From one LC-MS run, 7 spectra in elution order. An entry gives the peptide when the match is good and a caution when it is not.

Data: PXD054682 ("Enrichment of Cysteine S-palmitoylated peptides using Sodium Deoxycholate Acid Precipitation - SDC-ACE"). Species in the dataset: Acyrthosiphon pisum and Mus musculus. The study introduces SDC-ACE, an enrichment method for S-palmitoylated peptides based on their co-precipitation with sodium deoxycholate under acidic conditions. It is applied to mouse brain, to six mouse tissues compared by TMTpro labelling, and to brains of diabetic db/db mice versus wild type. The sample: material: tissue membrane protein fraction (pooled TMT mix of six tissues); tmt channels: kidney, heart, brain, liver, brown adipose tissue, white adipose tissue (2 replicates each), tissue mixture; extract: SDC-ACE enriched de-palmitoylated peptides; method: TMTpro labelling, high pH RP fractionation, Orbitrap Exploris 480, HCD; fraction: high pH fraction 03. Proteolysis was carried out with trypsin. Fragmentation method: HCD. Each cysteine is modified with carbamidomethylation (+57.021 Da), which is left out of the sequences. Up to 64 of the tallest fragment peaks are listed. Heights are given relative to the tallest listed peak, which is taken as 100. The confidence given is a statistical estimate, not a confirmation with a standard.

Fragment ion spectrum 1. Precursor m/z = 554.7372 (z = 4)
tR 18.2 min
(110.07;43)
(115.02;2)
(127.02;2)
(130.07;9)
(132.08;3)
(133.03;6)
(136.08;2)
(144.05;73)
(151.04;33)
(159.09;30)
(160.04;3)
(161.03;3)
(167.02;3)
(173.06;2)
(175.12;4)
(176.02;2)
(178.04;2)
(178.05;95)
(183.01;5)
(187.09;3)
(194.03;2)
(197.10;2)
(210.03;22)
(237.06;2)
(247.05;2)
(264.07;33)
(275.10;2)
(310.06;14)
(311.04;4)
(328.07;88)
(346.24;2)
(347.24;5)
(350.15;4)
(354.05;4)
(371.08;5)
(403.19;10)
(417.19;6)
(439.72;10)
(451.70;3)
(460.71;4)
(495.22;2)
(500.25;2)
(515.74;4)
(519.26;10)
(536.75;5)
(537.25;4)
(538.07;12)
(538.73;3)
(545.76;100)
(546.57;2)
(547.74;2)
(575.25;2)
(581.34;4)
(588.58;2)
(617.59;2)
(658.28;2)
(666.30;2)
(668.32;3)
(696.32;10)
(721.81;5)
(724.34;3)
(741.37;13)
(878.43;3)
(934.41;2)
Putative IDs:
#1 GRHGSGSGHSSSYGQHGSGSGWS [0.85]
#2 another sequence or form [0.15]
Monoisotopic mass: 2214.9176 Da | Backbone bonds with an ion: 6 of 22 | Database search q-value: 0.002
Peak assignments:
(110.07;43) (immonium H)
(115.02;2) (?)
(127.02;2) (?)
(130.07;9) (?)
(132.08;3) (?)
(133.03;6) (?)
(136.08;2) (immonium Y)
(144.05;73) (?)
(151.04;33) (?)
(159.09;30) (immonium W)
(160.04;3) (?)
(161.03;3) (?)
(167.02;3) (?)
(173.06;2) (?)
(175.12;4) (?)
(176.02;2) (?)
(178.04;2) (?)
(178.05;95) (?)
(183.01;5) (?)
(187.09;3) (?)
(194.03;2) (?)
(197.10;2) (b2-NH3+)
(210.03;22) (?)
(237.06;2) (?)
(247.05;2) (?)
(264.07;33) (?)
(275.10;2) (?)
(310.06;14) (?)
(311.04;4) (?)
(328.07;88) (?)
(346.24;2) (?)
(347.24;5) (?)
(350.15;4) (?)
(354.05;4) (?)
(371.08;5) (?)
(403.19;10) (?)
(417.19;6) (b9++)
(439.72;10) (?)
(451.70;3) (b10-H2O++)
(460.71;4) (b10++)
(495.22;2) (b11-H2O++)
(500.25;2) (?)
(515.74;4) (?)
(519.26;10) (?)
(536.75;5) (?)
(537.25;4) (?)
(538.07;12) (?)
(538.73;3) (b12-H2O++)
(545.76;100) (?)
(546.57;2) (?)
(547.74;2) (b12++)
(575.25;2) (b18+++)
(581.34;4) (?)
(588.58;2) (?)
(617.59;2) (?)
(658.28;2) (?)
(666.30;2) (?)
(668.32;3) (a8+)
(696.32;10) (b8+)
(721.81;5) (b15++)
(724.34;3) (?)
(741.37;13) (?)
(878.43;3) (?)
(934.41;2) (?)

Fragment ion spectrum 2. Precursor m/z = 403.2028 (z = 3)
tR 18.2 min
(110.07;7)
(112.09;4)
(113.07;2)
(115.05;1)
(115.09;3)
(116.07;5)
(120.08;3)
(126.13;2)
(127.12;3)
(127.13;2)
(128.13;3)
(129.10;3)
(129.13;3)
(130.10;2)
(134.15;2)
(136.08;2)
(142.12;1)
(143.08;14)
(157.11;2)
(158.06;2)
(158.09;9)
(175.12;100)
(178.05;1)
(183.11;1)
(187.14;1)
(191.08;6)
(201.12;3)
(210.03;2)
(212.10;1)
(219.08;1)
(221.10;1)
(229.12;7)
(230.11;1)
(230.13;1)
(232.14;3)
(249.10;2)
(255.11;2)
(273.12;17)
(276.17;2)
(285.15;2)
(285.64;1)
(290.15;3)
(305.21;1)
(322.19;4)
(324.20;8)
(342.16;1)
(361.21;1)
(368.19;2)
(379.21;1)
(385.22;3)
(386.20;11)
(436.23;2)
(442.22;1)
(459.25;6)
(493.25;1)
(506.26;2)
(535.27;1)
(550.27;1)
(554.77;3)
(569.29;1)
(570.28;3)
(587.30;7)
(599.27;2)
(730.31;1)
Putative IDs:
#1 VSRSGGGGGGGFGR [0.99]
Monoisotopic mass: 1206.5854 Da | Backbone bonds with an ion: 7 of 13 | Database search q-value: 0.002
Peak assignments:
(110.07;7) (?)
(112.09;4) (immonium R-NH3)
(113.07;2) (?)
(115.05;1) (GG internal)
(115.09;3) (?)
(116.07;5) (?)
(120.08;3) (immonium F)
(126.13;2) (?)
(127.12;3) (?)
(127.13;2) (?)
(128.13;3) (?)
(129.10;3) (?)
(129.13;3) (?)
(130.10;2) (?)
(134.15;2) (?)
(136.08;2) (?)
(142.12;1) (?)
(143.08;14) (?)
(157.11;2) (y1-H2O+)
(158.06;2) (?)
(158.09;9) (y1-NH3+)
(175.12;100) (y1+)
(178.05;1) (?)
(183.11;1) (?)
(187.14;1) (?)
(191.08;6) (?)
(201.12;3) (?)
(210.03;2) (?)
(212.10;1) (?)
(219.08;1) (?)
(221.10;1) (?)
(229.12;7) (?)
(230.11;1) (?)
(230.13;1) (?)
(232.14;3) (y2+)
(249.10;2) (?)
(255.11;2) (?)
(273.12;17) (?)
(276.17;2) (?)
(285.15;2) (?)
(285.64;1) (?)
(290.15;3) (?)
(305.21;1) (?)
(322.19;4) (?)
(324.20;8) (?)
(342.16;1) (?)
(361.21;1) (?)
(368.19;2) (?)
(379.21;1) (y3+)
(385.22;3) (?)
(386.20;11) (?)
(436.23;2) (y4+)
(442.22;1) (?)
(459.25;6) (?)
(493.25;1) (y5+)
(506.26;2) (?)
(535.27;1) (?)
(550.27;1) (y6+)
(554.77;3) (y13++)
(569.29;1) (?)
(570.28;3) (?)
(587.30;7) (?)
(599.27;2) (?)
(730.31;1) (?)

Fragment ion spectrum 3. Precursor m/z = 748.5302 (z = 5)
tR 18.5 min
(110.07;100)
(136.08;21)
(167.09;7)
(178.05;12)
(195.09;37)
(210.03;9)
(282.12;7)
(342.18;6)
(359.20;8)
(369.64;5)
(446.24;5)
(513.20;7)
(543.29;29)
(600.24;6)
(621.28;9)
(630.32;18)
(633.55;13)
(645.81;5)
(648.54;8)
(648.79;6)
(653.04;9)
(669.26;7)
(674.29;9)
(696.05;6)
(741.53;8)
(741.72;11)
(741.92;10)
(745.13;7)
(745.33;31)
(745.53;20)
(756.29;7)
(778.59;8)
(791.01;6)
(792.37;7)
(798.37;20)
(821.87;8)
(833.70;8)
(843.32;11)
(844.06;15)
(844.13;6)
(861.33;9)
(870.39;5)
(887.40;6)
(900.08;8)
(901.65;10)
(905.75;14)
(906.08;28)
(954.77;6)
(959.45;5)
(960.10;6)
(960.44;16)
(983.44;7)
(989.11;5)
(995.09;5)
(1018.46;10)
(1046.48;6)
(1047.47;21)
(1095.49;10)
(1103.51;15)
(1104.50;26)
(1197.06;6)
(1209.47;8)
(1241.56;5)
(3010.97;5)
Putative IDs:
#1 HGSSSGSSSSYGQHGSGSRQSLGHGQHGSGSGQ(deam)SPSPSR [0.80]
#2 another sequence or form [0.20]
Peak assignments:
(110.07;100) (immonium H)
(136.08;21) (immonium Y)
(167.09;7) (a2+)
(178.05;12) (?)
(195.09;37) (b2+)
(210.03;9) (?)
(282.12;7) (b3+)
(342.18;6) (y3-NH3+)
(359.20;8) (y3+)
(369.64;5) (?)
(446.24;5) (y4+)
(513.20;7) (b6+)
(543.29;29) (y5+)
(600.24;6) (b7+)
(621.28;9) (y13++)
(630.32;18) (y6+)
(633.55;13) (?)
(645.81;5) (?)
(648.54;8) (?)
(648.79;6) (?)
(653.04;9) (?)
(669.26;7) (b8-H2O+)
(674.29;9) (?)
(696.05;6) (?)
(741.53;8) (?)
(741.72;11) (?)
(741.92;10) (?)
(745.13;7) (parent-NH3^5)
(745.33;31) (parent-NH3^5 isotope)
(745.53;20) (parent-NH3^5 2nd isotope)
(756.29;7) (b9-H2O+)
(778.59;8) (?)
(791.01;6) (?)
(792.37;7) (?)
(798.37;20) (y25+++)
(821.87;8) (?)
(833.70;8) (?)
(843.32;11) (b10-H2O+)
(844.06;15) (y26+++)
(844.13;6) (?)
(861.33;9) (b10+)
(870.39;5) (?)
(887.40;6) (?)
(900.08;8) (?)
(901.65;10) (?)
(905.75;14) (y28+++)
(906.08;28) (y28+++ isotope)
(954.77;6) (?)
(959.45;5) (?)
(960.10;6) (y29+++)
(960.44;16) (y10+)
(983.44;7) (?)
(989.11;5) (y30+++)
(995.09;5) (?)
(1018.46;10) (?)
(1046.48;6) (?)
(1047.47;21) (y11+)
(1095.49;10) (?)
(1103.51;15) (?)
(1104.50;26) (y12+)
(1197.06;6) (y25++)
(1209.47;8) (b13+)
(1241.56;5) (y13+)
(3010.97;5) (?)

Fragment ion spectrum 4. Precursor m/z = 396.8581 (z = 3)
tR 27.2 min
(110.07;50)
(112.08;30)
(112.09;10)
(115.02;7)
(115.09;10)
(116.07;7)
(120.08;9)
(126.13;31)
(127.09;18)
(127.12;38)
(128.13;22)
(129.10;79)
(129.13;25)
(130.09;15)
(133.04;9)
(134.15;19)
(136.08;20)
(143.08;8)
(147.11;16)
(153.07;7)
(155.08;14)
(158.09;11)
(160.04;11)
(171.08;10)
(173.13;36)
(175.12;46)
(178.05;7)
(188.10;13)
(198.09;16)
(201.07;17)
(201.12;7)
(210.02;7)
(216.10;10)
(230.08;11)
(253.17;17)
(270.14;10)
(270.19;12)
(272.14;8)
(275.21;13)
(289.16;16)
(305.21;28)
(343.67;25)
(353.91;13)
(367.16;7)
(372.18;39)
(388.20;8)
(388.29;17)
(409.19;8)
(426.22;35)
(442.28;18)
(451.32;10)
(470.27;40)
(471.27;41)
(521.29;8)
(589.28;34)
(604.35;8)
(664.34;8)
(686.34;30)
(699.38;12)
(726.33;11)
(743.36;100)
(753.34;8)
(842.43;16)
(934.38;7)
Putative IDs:
#1 MNTVGPYHNR [0.99]
Monoisotopic mass: 1187.5506 Da | Backbone bonds with an ion: 7 of 9 | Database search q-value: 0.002
Peak assignments:
(110.07;50) (immonium H)
(112.08;30) (?)
(112.09;10) (immonium R-NH3)
(115.02;7) (?)
(115.09;10) (?)
(116.07;7) (?)
(120.08;9) (?)
(126.13;31) (?)
(127.09;18) (?)
(127.12;38) (?)
(128.13;22) (?)
(129.10;79) (?)
(129.13;25) (?)
(130.09;15) (?)
(133.04;9) (?)
(134.15;19) (?)
(136.08;20) (immonium Y)
(143.08;8) (?)
(147.11;16) (?)
(153.07;7) (?)
(155.08;14) (?)
(158.09;11) (y1-NH3+)
(160.04;11) (?)
(171.08;10) (?)
(173.13;36) (?)
(175.12;46) (y1+)
(178.05;7) (?)
(188.10;13) (?)
(198.09;16) (?)
(201.07;17) (?)
(201.12;7) (?)
(210.02;7) (?)
(216.10;10) (?)
(230.08;11) (?)
(253.17;17) (?)
(270.14;10) (?)
(270.19;12) (?)
(272.14;8) (y2-NH3+)
(275.21;13) (?)
(289.16;16) (y2+)
(305.21;28) (?)
(343.67;25) (y5++)
(353.91;13) (?)
(367.16;7) (?)
(372.18;39) (y6++)
(388.20;8) (?)
(388.29;17) (?)
(409.19;8) (y3-NH3+)
(426.22;35) (y3+)
(442.28;18) (?)
(451.32;10) (?)
(470.27;40) (?)
(471.27;41) (?)
(521.29;8) (?)
(589.28;34) (y4+)
(604.35;8) (?)
(664.34;8) (?)
(686.34;30) (y5+)
(699.38;12) (?)
(726.33;11) (y6-NH3+)
(743.36;100) (y6+)
(753.34;8) (?)
(842.43;16) (y7+)
(934.38;7) (?)

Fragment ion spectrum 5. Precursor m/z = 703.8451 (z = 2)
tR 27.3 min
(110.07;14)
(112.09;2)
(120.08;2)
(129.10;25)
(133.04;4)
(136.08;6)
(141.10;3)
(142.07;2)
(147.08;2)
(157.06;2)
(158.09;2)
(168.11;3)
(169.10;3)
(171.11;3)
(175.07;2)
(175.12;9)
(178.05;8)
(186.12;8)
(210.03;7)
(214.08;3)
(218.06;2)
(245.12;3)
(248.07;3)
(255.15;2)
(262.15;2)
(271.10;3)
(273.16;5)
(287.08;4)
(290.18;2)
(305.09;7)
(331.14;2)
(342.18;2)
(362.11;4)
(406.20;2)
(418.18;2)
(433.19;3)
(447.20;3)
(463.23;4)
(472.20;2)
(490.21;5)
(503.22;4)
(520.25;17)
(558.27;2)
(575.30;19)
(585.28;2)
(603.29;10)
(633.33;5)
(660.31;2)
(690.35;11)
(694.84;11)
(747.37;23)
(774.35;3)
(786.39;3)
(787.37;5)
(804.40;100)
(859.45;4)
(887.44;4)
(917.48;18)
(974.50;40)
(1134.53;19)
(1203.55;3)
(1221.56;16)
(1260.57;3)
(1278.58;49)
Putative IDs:
#1 KGSCGIGGGIGGGSSR [0.99]
Monoisotopic mass: 1405.6732 Da | Backbone bonds with an ion: 14 of 15 | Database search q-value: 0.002
Peak assignments:
(110.07;14) (?)
(112.09;2) (immonium R-NH3)
(120.08;2) (?)
(129.10;25) (?)
(133.04;4) (immonium C(cam))
(136.08;6) (?)
(141.10;3) (?)
(142.07;2) (?)
(147.08;2) (SS-CO internal)
(157.06;2) (SS-H2O internal)
(158.09;2) (y1-NH3+)
(168.11;3) (b2-H2O+)
(169.10;3) (b2-NH3+)
(171.11;3) (GI internal)
(175.07;2) (SS internal)
(175.12;9) (y1+)
(178.05;8) (?)
(186.12;8) (b2+)
(210.03;7) (?)
(214.08;3) (?)
(218.06;2) (CG internal)
(245.12;3) (y2-NH3+)
(248.07;3) (SC internal)
(255.15;2) (b3-H2O+)
(262.15;2) (y2+)
(271.10;3) (?)
(273.16;5) (b3+)
(287.08;4) (GSC-H2O internal)
(290.18;2) (?)
(305.09;7) (GSC internal)
(331.14;2) (CGI internal)
(342.18;2) (?)
(362.11;4) (GSCG internal)
(406.20;2) (y4+)
(418.18;2) (SCGI internal)
(433.19;3) (b4+)
(447.20;3) (?)
(463.23;4) (y5+)
(472.20;2) (b5-H2O+)
(490.21;5) (b5+)
(503.22;4) (y6-NH3+)
(520.25;17) (y6+)
(558.27;2) (?)
(575.30;19) (a6+)
(585.28;2) (b6-H2O+)
(603.29;10) (b6+)
(633.33;5) (y7+)
(660.31;2) (b7+)
(690.35;11) (y8+)
(694.84;11) (parent-H2O++)
(747.37;23) (y9+)
(774.35;3) (b9+)
(786.39;3) (y10-H2O+)
(787.37;5) (y10-NH3+)
(804.40;100) (y10+)
(859.45;4) (a10+)
(887.44;4) (b10+)
(917.48;18) (y11+)
(974.50;40) (y12+)
(1134.53;19) (y13+)
(1203.55;3) (y14-H2O+)
(1221.56;16) (y14+)
(1260.57;3) (y15-H2O+)
(1278.58;49) (y15+)

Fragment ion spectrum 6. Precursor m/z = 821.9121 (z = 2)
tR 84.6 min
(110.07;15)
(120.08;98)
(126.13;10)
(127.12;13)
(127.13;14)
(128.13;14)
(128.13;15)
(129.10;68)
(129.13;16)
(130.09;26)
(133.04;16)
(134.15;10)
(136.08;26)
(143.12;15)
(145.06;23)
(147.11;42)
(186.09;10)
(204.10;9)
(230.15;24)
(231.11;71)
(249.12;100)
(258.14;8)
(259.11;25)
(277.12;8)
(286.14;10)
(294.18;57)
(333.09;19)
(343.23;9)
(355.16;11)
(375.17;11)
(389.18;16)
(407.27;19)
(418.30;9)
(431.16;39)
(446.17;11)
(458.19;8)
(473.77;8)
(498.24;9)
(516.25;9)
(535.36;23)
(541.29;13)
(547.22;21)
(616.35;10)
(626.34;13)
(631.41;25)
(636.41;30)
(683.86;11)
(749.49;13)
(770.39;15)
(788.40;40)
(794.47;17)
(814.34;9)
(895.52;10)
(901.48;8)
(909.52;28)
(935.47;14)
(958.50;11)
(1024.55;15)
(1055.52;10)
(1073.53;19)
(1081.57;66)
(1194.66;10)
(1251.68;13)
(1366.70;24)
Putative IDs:
#1 EFN(deam)GLGDCLTKIFK [0.90]
Monoisotopic mass: 1641.8072 Da | Backbone bonds with an ion: 12 of 13
Peak assignments:
(110.07;15) (?)
(120.08;98) (immonium F)
(126.13;10) (?)
(127.12;13) (?)
(127.13;14) (?)
(128.13;14) (?)
(128.13;15) (?)
(129.10;68) (y1-H2O+)
(129.13;16) (?)
(130.09;26) (y1-NH3+)
(133.04;16) (immonium C(cam))
(134.15;10) (?)
(136.08;26) (?)
(143.12;15) (?)
(145.06;23) (?)
(147.11;42) (y1+)
(186.09;10) (?)
(204.10;9) (?)
(230.15;24) (TK internal)
(231.11;71) (?)
(249.12;100) (a2+)
(258.14;8) (?)
(259.11;25) (b2-H2O+)
(277.12;8) (b2+)
(286.14;10) (N(deam)GL internal)
(294.18;57) (y2+)
(333.09;19) (GDC internal)
(343.23;9) (LTK internal)
(355.16;11) (?)
(375.17;11) (CLT internal)
(389.18;16) (?)
(407.27;19) (y3+)
(418.30;9) (?)
(431.16;39) (b4-H2O+)
(446.17;11) (LGDC internal)
(458.19;8) (?)
(473.77;8) (?)
(498.24;9) (?)
(516.25;9) (?)
(535.36;23) (y4+)
(541.29;13) (y9++)
(547.22;21) (?)
(616.35;10) (?)
(626.34;13) (y11++)
(631.41;25) (?)
(636.41;30) (y5+)
(683.86;11) (y12++)
(749.49;13) (y6+)
(770.39;15) (?)
(788.40;40) (?)
(794.47;17) (?)
(814.34;9) (?)
(895.52;10) (?)
(901.48;8) (?)
(909.52;28) (y7+)
(935.47;14) (?)
(958.50;11) (?)
(1024.55;15) (y8+)
(1055.52;10) (?)
(1073.53;19) (?)
(1081.57;66) (y9+)
(1194.66;10) (y10+)
(1251.68;13) (y11+)
(1366.70;24) (y12+)

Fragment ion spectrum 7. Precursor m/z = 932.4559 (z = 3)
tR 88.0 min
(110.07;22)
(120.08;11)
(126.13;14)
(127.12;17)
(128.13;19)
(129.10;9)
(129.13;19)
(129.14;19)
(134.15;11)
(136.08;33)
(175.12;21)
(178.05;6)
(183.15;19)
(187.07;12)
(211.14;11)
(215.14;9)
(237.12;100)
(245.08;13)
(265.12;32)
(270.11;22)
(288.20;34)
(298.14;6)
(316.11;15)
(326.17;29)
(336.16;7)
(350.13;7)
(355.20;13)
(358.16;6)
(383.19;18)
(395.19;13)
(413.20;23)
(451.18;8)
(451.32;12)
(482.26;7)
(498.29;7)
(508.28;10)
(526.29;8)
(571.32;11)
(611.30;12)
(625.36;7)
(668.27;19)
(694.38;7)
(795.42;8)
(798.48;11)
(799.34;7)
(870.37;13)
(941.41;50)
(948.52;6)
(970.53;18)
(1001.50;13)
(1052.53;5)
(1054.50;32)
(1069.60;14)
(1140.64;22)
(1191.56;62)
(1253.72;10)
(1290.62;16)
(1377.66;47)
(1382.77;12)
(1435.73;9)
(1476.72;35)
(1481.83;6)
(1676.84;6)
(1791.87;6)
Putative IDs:
#1 TYADELTPIDSIVSVHIAANW(diox)YER [0.85]
#2 another sequence or form [0.15]
Monoisotopic mass: 2794.3450 Da | Backbone bonds with an ion: 15 of 23
Peak assignments:
(110.07;22) (immonium H)
(120.08;11) (?)
(126.13;14) (?)
(127.12;17) (?)
(128.13;19) (?)
(129.10;9) (?)
(129.13;19) (?)
(129.14;19) (?)
(134.15;11) (?)
(136.08;33) (immonium Y)
(175.12;21) (y1+)
(178.05;6) (?)
(183.15;19) (PI-CO internal)
(187.07;12) (AD internal)
(211.14;11) (PI internal)
(215.14;9) (LT internal)
(237.12;100) (a2+)
(245.08;13) (DE internal)
(265.12;32) (b2+)
(270.11;22) (?)
(288.20;34) (?)
(298.14;6) (?)
(316.11;15) (ADE internal)
(326.17;29) (PID internal)
(336.16;7) (b3+)
(350.13;7) (YAD internal)
(355.20;13) (?)
(358.16;6) (DEL internal)
(383.19;18) (?)
(395.19;13) (?)
(413.20;23) (PIDS internal)
(451.18;8) (b4+)
(451.32;12) (?)
(482.26;7) (?)
(498.29;7) (?)
(508.28;10) (?)
(526.29;8) (PIDSI internal)
(571.32;11) (?)
(611.30;12) (?)
(625.36;7) (PIDSIV internal)
(668.27;19) (y4-NH3+)
(694.38;7) (?)
(795.42;8) (?)
(798.48;11) (?)
(799.34;7) (y5+)
(870.37;13) (y6+)
(941.41;50) (y7+)
(948.52;6) (?)
(970.53;18) (?)
(1001.50;13) (y17++)
(1052.53;5) (?)
(1054.50;32) (y8+)
(1069.60;14) (?)
(1140.64;22) (?)
(1191.56;62) (y9+)
(1253.72;10) (?)
(1290.62;16) (y10+)
(1377.66;47) (y11+)
(1382.77;12) (?)
(1435.73;9) (?)
(1476.72;35) (y12+)
(1481.83;6) (?)
(1676.84;6) (y14+)
(1791.87;6) (y15+)